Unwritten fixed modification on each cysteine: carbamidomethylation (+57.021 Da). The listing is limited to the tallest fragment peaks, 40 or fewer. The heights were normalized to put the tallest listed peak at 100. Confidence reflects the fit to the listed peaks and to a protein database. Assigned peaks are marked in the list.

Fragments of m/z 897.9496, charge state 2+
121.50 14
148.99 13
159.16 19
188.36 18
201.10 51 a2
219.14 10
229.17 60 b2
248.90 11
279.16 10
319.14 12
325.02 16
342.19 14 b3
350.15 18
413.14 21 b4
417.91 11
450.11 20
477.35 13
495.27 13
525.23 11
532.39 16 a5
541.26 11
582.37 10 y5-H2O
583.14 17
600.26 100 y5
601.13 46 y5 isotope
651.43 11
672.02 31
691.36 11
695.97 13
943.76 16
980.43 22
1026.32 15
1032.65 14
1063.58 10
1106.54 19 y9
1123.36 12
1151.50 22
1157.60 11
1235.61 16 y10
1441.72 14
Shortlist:
1) DILAFEYIDDPTVQR 99%
Mods: none
Molecular formula: C81H123N19O27
Precursor error: +0.6 ppm
Cleavages seen: 6 of 14
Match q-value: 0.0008
Protein's organism: Danio rerio
Order not fixed by the main ion series: D1-I2, Y7-D10, P11-R15

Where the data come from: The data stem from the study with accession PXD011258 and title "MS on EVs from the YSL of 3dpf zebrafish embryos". Sample source (organism): Danio rerio. The sample was digested using trypsin. Measured on LTQ Orbitrap (HCD). Low-resolution MS/MS; allow 0.5 m/z on fragment masses.